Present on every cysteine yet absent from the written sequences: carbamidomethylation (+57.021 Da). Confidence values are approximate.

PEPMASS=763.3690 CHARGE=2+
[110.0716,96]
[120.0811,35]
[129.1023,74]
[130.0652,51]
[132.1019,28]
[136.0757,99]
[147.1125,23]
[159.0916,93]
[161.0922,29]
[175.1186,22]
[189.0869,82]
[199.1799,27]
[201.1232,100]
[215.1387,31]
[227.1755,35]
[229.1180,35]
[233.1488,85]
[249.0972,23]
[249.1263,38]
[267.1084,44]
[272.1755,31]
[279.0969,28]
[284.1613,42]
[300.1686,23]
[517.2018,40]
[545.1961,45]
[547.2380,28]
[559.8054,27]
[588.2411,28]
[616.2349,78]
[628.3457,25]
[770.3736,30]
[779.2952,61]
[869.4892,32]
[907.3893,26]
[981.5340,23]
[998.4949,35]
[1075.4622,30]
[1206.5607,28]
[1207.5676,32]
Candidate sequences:
1. YDEHAYKWLSTL (very high, 99%)
Chemical formula: C72H100N16O21
Theoretical neutral mass: 1524.7249 Da
Mass error: -0.9 ppm
Protein match: Gamma-butyrobetaine dioxygenase (BBOX1, O75936)
Organism: Homo sapiens
Neutral mass: 1524.723 Da
Peak annotations: immonium H = 110.0716; y1 = 132.1019; immonium Y = 136.0757; immonium W = 159.0916; ST-CO internal = 161.0922; ST internal = 189.0869; LS internal = 201.1232; y2-H2O = 215.1387; y2 = 233.1488; EH-H2O internal = 249.0972; EH internal = 267.1084; WL-CO internal = 272.1755; b2 = 279.0969; WL internal = 300.1686; a4 = 517.2018; b4 = 545.1961; b8^2 = 547.2380; y9^2 = 559.8054; a5 = 588.2411; b5 = 616.2349; b6 = 779.2952; b7 = 907.3893; y8 = 981.5340; b8-H2O = 1075.4622; b9 = 1206.5607; b9 iso1 = 1207.5676

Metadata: Organism(s): Homo sapiens. Recorded for this sample: material: cell-derived xenograft tumor; extract: HA-agarose immunoprecipitate, tryptic digest. Proteolysis: trypsin. Acquisition details: instrument Q Exactive HF, fragmentation HCD.